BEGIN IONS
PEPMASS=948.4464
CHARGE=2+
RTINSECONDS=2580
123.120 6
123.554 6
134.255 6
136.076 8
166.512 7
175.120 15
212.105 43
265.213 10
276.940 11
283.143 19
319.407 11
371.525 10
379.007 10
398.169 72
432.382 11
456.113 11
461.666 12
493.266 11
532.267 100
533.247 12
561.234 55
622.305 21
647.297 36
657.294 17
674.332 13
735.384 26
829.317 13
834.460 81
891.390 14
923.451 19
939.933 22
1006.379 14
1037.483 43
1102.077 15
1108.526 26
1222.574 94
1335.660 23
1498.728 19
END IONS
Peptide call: PNADYINANYIDGYHR
Conf.: almost certain, 99%
Alternatives: none
Modified residues: none; Elemental formula: C84H118N24O27; Precursor error: +9.7 ppm; Source protein: Receptor-type tyrosine-protein phosphatase U (PTPRU, Q92729); Position in protein: 939-954; Protein's organism: Homo sapiens; Observed mass: 1894.878 Da; Order taken from the database: P1-N2, Y10-I11, G13-H15
Ion assignments:
mz,ion
136.076,imm(Y)
175.120,y1
212.105,b2
283.143,b3
398.169,b4
532.267,y4
561.234,b5
647.297,y5
657.294,b6-NH3
674.332,b6
891.390,y15-NH3^2
923.451,y7
939.933,precursor-NH3^2
1037.483,y8
1108.526,y9
1222.574,y10
1335.660,y11
1498.728,y12

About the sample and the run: The sample was prepared from Homo sapiens. Fragmentation type: HCD.